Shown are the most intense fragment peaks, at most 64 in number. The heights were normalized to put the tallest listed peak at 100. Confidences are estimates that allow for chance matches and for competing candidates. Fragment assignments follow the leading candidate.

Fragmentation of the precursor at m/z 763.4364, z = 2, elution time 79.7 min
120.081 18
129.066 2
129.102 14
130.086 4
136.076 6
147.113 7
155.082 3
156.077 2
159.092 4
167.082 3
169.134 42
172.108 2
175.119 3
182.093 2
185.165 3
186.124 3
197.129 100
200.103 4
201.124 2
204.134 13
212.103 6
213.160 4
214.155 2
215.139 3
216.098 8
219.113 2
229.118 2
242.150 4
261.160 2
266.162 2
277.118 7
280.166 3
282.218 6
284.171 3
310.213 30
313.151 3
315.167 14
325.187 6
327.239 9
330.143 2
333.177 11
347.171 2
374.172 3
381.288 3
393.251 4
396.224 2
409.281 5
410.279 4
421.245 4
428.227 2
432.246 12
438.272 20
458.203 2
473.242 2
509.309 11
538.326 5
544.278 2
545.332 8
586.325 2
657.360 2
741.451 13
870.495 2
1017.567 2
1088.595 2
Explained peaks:
- y1 +K, 147.113
- y2 +G, 204.134
- y3 +E, 333.177
- y4 +V, 432.246
- y5 +L, 545.332
- y7 +PV, 741.451
- y8 +E, 870.495
- y9 +F, 1017.567
- y10 +A, 1088.595
- b2 +[Delta:H(2)C(2)]-LG, 197.129
- b3 +I, 310.213
- b4 +Q, 438.272
- b5 +A, 509.309
- y1-H2O, 129.102
- y1-NH3, 130.086
- y2-H2O, 186.124
- y3-H2O, 315.167
- b4-NH3, 421.245
- a2, 169.134
- a3, 282.218
- a4, 410.279
- int(QA-CO), 172.108
- int(VL-CO), 185.165
- int(QA), 200.103
- int(VE-CO), 201.124
- int(VL), 213.160
- int(IQ-CO), 214.155
- int(AF), 219.113
- int(VE), 229.118
- int(IQ), 242.150
- int(FE), 277.118
- int(QAF), 347.171
- int(FEP), 374.172
- int(PVLV), 409.281
- int(FEPV), 473.242
- int(PVLVE), 538.326
- F immonium, 120.081
Peptide: [Delta:H(2)C(2)]-LGIQAFEPVLVEGK (fairly confident, 90%)
Modified residues: an acetaldehyde adduct on the N-terminus
Precursor mass error: +2.0 ppm
Matched intensity: 81%
Backbone bonds with an ion: 11 of 13
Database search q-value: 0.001
Protein's organism: Treponema denticola
Precursor neutral mass: 1524.858 Da
Order not fixed by the main ion series: L1-G2, P8-V9

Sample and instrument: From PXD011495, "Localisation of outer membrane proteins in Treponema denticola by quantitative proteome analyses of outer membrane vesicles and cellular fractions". The biological source of the sample is Treponema denticola ATCC 35405. The sample: strain: ATCC 35405. The digest was prepared with trypsin. The mass spectrometer used was Q Exactive, with HCD as the fragmentation method.